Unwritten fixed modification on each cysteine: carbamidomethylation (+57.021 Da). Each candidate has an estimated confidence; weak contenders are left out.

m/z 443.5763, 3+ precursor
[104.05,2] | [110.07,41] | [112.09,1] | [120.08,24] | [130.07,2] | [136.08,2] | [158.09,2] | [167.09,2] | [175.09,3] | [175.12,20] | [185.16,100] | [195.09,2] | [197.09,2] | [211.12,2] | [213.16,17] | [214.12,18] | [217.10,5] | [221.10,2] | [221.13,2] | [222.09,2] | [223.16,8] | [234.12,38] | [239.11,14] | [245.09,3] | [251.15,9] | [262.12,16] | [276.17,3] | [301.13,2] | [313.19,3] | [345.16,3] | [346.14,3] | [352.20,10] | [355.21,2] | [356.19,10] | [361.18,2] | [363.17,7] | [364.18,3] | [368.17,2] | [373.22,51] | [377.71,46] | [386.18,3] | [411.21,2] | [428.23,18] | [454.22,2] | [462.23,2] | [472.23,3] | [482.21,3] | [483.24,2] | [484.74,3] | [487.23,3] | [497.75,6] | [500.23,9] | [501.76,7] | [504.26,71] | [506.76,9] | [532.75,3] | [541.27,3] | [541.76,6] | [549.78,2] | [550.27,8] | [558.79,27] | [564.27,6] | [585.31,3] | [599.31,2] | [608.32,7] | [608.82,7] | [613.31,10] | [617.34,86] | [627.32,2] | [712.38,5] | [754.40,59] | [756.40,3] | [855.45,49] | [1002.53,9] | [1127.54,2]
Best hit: LVNFTHIMPTR [0.70] or LVNFTHLMPTR [0.25]
The sequence fits with Ile and with Leu.
Peak labels, taking the likeliest candidate:
- imm(M), 104.05
- imm(H), 110.07
- imm(R-NH3), 112.09
- imm(F), 120.08
- y1-NH3, 158.09
- y1, 175.12
- a2, 185.16
- TH-CO internal, 211.12
- b2, 213.16
- VN internal, 214.12
- TH-H2O internal, 221.10
- HI-CO internal, 223.16
- NF-CO internal, 234.12
- TH internal, 239.11
- HI internal, 251.15
- NF internal, 262.12
- y2, 276.17
- NFT-H2O internal, 345.16
- THI internal, 352.20
- y3-H2O, 355.21
- y3-NH3, 356.19
- VNF internal, 361.18
- NFT internal, 363.17
- FTH-H2O internal, 368.17
- y3, 373.22
- y6^2+, 377.71
- FTH internal, 386.18
- y7^2+, 428.23
- VNFT internal, 462.23
- THIM internal, 483.24
- y4-NH3, 487.23
- NFTH internal, 500.23
- y8^2+, 501.76
- y4, 504.26
- y9-H2O^2+, 549.78
- y9-NH3^2+, 550.27
- y9^2+, 558.79
- y10-H2O^2+, 599.31
- y10^2+, 608.32
- y10^2+ isotope, 608.82
- y5, 617.34
- b6, 712.38
- y6, 754.40
- y7, 855.45
- y8, 1002.53

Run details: Enzyme used for proteolysis: trypsin. The measurements were made on Q Exactive.